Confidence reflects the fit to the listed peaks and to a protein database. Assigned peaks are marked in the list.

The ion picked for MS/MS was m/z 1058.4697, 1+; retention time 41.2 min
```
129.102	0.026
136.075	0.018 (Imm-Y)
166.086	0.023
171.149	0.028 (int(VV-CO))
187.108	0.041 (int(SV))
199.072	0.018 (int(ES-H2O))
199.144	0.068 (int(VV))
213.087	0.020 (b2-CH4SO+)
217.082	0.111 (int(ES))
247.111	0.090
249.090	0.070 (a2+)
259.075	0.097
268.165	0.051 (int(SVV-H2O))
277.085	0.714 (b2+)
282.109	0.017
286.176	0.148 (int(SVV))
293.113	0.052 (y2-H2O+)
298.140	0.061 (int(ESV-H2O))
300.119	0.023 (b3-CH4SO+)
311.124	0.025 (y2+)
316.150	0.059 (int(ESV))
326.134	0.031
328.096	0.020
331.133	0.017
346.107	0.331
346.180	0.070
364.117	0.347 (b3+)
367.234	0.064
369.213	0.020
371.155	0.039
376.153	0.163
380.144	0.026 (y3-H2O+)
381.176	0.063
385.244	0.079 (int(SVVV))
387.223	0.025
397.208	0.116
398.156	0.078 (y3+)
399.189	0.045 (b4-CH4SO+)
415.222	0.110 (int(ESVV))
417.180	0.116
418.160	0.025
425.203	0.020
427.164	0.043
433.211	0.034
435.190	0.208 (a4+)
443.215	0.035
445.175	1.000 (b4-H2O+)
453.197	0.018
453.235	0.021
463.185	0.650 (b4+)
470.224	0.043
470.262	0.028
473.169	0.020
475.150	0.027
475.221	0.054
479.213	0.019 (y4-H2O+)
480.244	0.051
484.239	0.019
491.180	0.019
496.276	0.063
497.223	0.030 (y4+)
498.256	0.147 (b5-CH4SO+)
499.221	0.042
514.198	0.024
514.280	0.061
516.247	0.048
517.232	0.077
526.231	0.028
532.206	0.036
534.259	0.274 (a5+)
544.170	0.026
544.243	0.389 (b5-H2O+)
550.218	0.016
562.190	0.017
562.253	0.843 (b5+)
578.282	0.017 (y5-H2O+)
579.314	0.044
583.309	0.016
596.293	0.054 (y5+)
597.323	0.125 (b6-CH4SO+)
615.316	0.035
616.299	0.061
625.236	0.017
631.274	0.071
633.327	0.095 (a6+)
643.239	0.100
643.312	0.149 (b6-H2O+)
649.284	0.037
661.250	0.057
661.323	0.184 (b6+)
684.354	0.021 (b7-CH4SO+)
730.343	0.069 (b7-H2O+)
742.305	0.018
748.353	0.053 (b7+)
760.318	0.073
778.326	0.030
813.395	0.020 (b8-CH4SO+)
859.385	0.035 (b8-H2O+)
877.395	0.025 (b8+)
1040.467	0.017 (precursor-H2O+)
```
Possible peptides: {"M[Oxidation]ESVVVSEY": "99%"}
Monoisotopic mass: 1057.4638 Da
Mass error: -1.3 ppm
Share of listed intensity explained: 70%
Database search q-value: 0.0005
Protein match: Nuclear pore complex protein Nup205 (NUP205, Q92621)
Neutral mass: 1057.462 Da

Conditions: Species: Homo sapiens. The sample: strain: LP-1; material: cell line MHC class I immunopeptides; extract: 35% acetonitrile C18 elution. Which protease was used? None; the peptides were measured undigested. Fragmentation by HCD; spectra measured on Q Exactive.